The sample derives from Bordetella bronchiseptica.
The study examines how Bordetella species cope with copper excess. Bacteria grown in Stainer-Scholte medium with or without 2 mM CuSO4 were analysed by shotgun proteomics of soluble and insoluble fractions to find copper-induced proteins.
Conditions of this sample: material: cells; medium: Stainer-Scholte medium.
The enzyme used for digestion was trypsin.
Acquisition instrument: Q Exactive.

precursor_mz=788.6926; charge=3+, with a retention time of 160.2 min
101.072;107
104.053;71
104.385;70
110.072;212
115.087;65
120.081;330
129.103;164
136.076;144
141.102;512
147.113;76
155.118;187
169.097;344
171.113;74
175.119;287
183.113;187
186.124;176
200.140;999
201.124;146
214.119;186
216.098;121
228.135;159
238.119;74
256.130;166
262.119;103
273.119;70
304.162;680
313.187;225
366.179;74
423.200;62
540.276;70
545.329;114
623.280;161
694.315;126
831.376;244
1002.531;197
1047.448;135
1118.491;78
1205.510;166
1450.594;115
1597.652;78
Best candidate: NLPASQGVFNMSATDHAGFDER
P(correct): 0.99
Mods: none
Mass error: -1.7 ppm
Backbone bonds with an ion: 11 of 21
From protein: Oligopeptide ABC transporter, oligopeptide-binding protein (L490_3575, A0ABR4RJC3)
Residues: 348-369
Neutral mass: 2363.056 Da
Marked peaks: {"101.07": "Imm-Q", "104.05": "Imm-M", "110.07": "Imm-H", "120.08": "Imm-F", "141.10": "int(PA-CO)", "169.10": "int(PA)", "175.12": "y1", "200.14": "a2", "216.10": "int(SQ)", "228.14": "b2", "238.12": "int(PAS-H2O)", "256.13": "int(PAS)", "262.12": "int(FN)", "273.12": "int(SQG)", "304.16": "y2", "540.28": "int(PASQGV)", "623.28": "y5", "694.32": "y6", "831.38": "y7", "1047.45": "y9", "1118.49": "y10", "1205.51": "y11", "1450.59": "y13", "1597.65": "y14"}